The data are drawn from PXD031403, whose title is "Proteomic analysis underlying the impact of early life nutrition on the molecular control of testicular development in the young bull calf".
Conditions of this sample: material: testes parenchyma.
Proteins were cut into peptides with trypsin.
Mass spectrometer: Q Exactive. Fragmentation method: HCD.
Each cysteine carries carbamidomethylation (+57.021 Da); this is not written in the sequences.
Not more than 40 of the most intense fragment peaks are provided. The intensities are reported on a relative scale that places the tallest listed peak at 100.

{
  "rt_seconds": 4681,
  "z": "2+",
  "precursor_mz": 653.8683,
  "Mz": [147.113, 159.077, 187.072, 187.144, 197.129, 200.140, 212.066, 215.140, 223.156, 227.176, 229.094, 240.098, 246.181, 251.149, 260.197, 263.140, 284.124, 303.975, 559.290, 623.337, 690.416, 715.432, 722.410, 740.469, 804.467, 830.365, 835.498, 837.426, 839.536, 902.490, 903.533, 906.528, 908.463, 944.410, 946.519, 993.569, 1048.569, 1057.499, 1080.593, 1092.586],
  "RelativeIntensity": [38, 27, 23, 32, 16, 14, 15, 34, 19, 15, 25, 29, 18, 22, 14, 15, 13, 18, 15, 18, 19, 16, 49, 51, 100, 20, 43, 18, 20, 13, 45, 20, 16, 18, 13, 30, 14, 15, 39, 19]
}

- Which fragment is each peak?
  147.11 y1 +K
260.20 y2 +L
722.41 y6
835.50 y7 +L
1092.59 y9 +EQ
215.14 b2 +LT
946.52 y8-NH3
197.13 b2-H2O
187.14 a2

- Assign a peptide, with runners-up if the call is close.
  #1 LTEQLDAYILK	almost certain
Another precursor seems to contribute: NNSSAIVEIFSK [z=2] - b2 229.09, y5 623.34, y8 906.53, y9 993.57, y10 1080.59